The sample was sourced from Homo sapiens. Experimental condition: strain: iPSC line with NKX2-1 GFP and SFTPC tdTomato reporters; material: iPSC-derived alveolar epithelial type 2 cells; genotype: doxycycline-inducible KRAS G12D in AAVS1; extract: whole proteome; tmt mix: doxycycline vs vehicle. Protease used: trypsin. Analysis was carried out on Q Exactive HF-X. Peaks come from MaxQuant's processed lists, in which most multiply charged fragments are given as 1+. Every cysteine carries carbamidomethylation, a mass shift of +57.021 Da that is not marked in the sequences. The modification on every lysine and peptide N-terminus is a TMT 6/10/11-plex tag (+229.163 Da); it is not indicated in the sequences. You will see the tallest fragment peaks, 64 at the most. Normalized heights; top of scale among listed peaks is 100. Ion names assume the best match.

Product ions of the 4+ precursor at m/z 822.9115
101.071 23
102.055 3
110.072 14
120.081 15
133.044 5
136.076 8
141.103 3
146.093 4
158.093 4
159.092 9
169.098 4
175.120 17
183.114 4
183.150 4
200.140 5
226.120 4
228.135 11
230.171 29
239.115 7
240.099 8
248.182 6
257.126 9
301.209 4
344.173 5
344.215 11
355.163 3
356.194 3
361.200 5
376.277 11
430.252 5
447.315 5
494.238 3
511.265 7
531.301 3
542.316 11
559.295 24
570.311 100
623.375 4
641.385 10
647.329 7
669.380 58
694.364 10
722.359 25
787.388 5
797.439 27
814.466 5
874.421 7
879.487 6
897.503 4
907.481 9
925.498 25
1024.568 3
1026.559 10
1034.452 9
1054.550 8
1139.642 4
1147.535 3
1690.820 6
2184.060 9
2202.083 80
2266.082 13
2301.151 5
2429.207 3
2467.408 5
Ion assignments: 175.120 is y1 +R, 361.200 is y2 +W, 647.329 is y5 +GTQ, 344.215 is b2 +GG, 570.311 is b4 +PE, 669.380 is b5 +V, 797.439 is b6 +Q, 925.498 is b7 +Q, 1024.568 is b8 +V, 158.093 is y1-NH3, 344.173 is y2-NH3, 787.388 is y7-CH4SO, 874.421 is y8-CH4SO, 1034.452 is y9-CH4SO, 1147.535 is y10-CH4SO, 1690.820 is y14-CH4SO, 907.481 is b7-H2O, 542.316 is a4, 641.385 is a5, 897.503 is a7, 226.120 is internal PAG, 355.163 is internal PAGE, 356.194 is internal VQQ, 511.265 is internal PAGER, 101.071 is immonium Q, 102.055 is immonium E, 120.081 is immonium F, 133.044 is immonium C(cam), 159.092 is immonium W, 230.171 is cleaved tag
Proposed sequence: GGPEVQQVPAGERPLWFICSGM(+15.99)GTQWR 0.90
Modifications: oxidation on M22; Formula: C143[13C]4H223N40[15N]O41S2; Error: -0.1 ppm; Bonds covered: 9 of 26; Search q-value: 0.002; From protein: Fatty acid synthase (FASN, P49327); Protein's organism: Homo sapiens; Residues the ladder does not order: G1-G2, P3-E4, P9-M22, G23-Q25